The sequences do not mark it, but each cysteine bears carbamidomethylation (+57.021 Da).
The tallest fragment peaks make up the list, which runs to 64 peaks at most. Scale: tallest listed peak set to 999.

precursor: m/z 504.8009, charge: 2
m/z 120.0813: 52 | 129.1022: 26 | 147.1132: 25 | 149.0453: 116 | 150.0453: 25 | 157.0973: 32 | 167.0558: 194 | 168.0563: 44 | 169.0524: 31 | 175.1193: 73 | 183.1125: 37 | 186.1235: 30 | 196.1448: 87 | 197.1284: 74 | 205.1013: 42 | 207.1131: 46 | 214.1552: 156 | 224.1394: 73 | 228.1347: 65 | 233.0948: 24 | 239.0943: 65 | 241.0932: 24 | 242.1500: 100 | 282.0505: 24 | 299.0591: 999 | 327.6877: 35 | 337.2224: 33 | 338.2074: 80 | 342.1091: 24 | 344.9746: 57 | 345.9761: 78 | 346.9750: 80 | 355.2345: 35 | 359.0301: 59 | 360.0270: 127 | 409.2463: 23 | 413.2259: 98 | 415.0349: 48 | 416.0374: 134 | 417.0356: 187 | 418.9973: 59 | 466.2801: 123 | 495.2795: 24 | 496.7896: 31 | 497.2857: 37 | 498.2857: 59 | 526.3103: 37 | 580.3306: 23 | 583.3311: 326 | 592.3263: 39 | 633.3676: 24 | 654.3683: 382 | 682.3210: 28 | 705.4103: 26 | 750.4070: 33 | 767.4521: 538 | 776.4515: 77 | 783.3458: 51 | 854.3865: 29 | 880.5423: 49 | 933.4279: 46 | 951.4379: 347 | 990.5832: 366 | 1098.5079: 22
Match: QLLAGITHR
Probability correct: 99%
Modifications: none | Formula: C44H77N15O12 | Monoisotopic mass: 1007.5876 Da | Precursor error: -0.4 ppm | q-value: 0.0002 | Protein: LOW QUALITY PROTEIN: nuclear pore complex protein Nup205 (LOC113493667, A0A7E5VGK5) | Residues: 917-925 | Measured neutral mass: 1007.587 Da
Annotation: 175.1193 y1; 214.1552 a2; 224.1394 b2-H2O; 242.1500 b2; 327.6877 y6^2; 337.2224 b3-H2O; 338.2074 b3-NH3; 355.2345 b3; 409.2463 b4-NH3; 413.2259 y3; 526.3103 y4; 583.3311 y5; 654.3683 y6; 767.4521 y7; 880.5423 y8

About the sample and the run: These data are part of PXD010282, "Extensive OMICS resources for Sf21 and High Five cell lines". Species listed for the study: Spodoptera frugiperda and Trichoplusia ni. Sample details: strain: High Five; material: cells; extract: tryptic peptides, high pH reversed-phase prefractionated; method: MaxQuant Andromeda peak list, HCD FTMS. Cleavage enzyme: trypsin. Charge deconvolution was applied to those fragments whose charge was readable.